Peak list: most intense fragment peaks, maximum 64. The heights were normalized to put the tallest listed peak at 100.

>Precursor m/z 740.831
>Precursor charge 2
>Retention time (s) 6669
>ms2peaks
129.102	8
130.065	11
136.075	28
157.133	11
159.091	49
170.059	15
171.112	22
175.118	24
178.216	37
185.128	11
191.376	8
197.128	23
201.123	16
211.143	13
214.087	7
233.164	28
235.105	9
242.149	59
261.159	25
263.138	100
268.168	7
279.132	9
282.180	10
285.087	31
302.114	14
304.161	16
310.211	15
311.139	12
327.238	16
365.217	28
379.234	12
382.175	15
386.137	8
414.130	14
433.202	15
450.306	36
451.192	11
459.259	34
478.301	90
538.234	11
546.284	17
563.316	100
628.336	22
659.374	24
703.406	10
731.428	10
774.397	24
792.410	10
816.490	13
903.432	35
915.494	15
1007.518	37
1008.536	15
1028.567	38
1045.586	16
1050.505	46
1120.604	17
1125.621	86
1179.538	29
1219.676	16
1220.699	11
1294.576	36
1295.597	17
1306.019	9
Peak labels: 175.118 = y1 +R | 304.161 = y2 +E | 433.202 = y3 +E | 546.284 = y4 +L | 659.374 = y5 +I | 774.397 = y6 +D | 903.432 = y7 +E | 1050.505 = y8 +F | 1179.538 = y9 +E | 1294.576 = y10 +D | 302.114 = b2 +WD | 159.091 = imm(W)
Putative peptide: WDEFEDILEER
P(correct): 0.99
Modifications: none; Elemental formula: C66H93N15O24; Theoretical neutral mass: 1479.6518 Da; Bonds covered: 10 of 10; Species: Homo sapiens; Order not fixed by the main ion series: none

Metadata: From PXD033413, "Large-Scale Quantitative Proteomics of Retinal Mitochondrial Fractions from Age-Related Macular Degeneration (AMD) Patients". Biological source: Homo sapiens. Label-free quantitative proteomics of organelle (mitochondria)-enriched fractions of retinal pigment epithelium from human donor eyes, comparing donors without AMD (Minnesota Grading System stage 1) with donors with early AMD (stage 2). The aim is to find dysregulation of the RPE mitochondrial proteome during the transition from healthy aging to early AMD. Conditions of this sample: material: retinal pigment epithelium, organelle-enriched fraction; clinical group: early AMD (Minnesota Grading System stage 2). Digestion of the proteins employed trypsin. Measured on Orbitrap Fusion Lumos.